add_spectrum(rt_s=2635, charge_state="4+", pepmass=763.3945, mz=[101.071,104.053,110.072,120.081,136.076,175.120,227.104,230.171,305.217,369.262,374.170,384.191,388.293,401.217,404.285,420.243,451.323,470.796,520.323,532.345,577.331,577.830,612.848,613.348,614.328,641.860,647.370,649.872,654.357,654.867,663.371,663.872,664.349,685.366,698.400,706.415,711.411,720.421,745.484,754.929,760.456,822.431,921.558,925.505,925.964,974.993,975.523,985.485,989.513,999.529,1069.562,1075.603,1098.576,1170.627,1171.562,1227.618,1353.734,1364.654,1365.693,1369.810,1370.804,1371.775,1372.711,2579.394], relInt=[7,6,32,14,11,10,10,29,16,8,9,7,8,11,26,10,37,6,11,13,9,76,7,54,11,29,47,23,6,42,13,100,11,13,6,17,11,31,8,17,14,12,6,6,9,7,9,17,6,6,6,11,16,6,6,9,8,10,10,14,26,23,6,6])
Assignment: (+304.21)-VQDINDNPPEFLHEIYHANVPER
P(correct): 0.99
Matched intensity: 31%
Backbone bonds with an ion: 15 of 22
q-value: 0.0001
Neutral mass: 3049.549 Da
Ion assignments: 101.071 -> immonium Q | 110.072 -> immonium H | 120.081 -> immonium F | 136.076 -> immonium Y | 175.120 -> y1 | 305.217 -> cleaved tag | 374.170 -> int PEF | 384.191 -> y3-NH3 | 401.217 -> y3 | 404.285 -> b1 | 532.345 -> b2 | 614.328 -> y5 | 647.370 -> b3 | 685.366 -> y6 | 760.456 -> b4 | 822.431 -> y7 | 925.964 -> y15^2 | 985.485 -> y8 | 989.513 -> b6 | 1098.576 -> y9 | 1227.618 -> y10 | 1364.654 -> y11 | 1365.693 -> b21-NH3^2

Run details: The specimen is from Mus musculus. Experimental condition: material: medial prefrontal cortex. The protein sample was treated with trypsin for digestion. The mass spectrometer used for acquisition was Orbitrap Fusion Lumos.